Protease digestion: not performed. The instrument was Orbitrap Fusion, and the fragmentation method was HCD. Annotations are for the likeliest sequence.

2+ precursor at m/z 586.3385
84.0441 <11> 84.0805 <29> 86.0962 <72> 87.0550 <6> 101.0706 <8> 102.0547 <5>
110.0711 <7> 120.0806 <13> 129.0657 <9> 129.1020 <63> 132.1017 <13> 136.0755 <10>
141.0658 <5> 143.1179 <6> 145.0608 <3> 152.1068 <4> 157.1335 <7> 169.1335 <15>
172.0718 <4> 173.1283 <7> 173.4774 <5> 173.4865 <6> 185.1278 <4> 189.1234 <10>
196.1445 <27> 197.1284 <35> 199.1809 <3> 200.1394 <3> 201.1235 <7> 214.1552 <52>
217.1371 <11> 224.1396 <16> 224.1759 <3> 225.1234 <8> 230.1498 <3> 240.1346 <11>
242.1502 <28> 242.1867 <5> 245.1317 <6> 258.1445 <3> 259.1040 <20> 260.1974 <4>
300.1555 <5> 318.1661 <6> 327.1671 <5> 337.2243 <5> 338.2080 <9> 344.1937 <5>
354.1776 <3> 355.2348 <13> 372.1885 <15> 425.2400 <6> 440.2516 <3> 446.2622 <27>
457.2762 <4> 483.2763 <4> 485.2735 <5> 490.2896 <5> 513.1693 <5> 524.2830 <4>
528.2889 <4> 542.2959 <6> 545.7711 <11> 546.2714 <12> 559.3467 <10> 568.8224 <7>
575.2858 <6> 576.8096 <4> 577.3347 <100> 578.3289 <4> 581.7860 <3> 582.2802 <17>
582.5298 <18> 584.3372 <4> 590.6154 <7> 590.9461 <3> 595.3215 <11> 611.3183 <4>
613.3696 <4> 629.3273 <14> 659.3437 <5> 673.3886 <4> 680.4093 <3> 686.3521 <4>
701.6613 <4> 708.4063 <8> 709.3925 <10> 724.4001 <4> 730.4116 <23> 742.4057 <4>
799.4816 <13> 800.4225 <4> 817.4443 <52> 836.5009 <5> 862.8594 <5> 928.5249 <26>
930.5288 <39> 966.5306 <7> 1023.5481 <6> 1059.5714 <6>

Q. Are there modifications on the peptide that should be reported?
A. No, none.

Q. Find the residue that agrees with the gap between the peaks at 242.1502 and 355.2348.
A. Subtraction gives 113.0846, which matches the residue mass of leucine or isoleucine (L/I) (113.0841).

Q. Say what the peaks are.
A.
Imm-E-H2O	84.0441
Imm-K-NH3	84.0805
Imm-L/I	86.0962
Imm-N	87.0550
a1	101.0706
Imm-E	102.0547
y1	132.1017
int SG	145.0608
int GN	172.0718
int LS-CO	173.1283
y2	189.1234
int LS	201.1235
a2	214.1552
b2-H2O	224.1396
b2-NH3	225.1234
int KE-CO	230.1498
int KE-H2O	240.1346
b2	242.1502
int LK	242.1867
int KE	258.1445
int SGN	259.1040
y3-H2O	300.1555
y3	318.1661
b3-H2O	337.2243
b3-NH3	338.2080
b3	355.2348
int LSGN	372.1885
b4-NH3	425.2400
y4	446.2622
b9-H2O++	483.2763
int NLKE	485.2735
y5	559.3467
prec-H2O++	577.3347
b6-H2O	595.3215
y6	673.3886
b7-H2O	708.4063
b7-NH3	709.3925
y7	730.4116
y8-NH3	800.4225
y8	817.4443
b8-H2O	836.5009
y9	930.5288
b9-NH3	966.5306
b10-NH3	1023.5481

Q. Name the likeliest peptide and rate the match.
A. QLLSGNLKEGL (prob. 99%)

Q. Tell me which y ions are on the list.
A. y1, y2, y3, y4, y5, y6, y7, y8 and y9.

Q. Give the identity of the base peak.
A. What appears at m/z 577.3347 is prec-H2O++, namely the whole peptide after loss of water.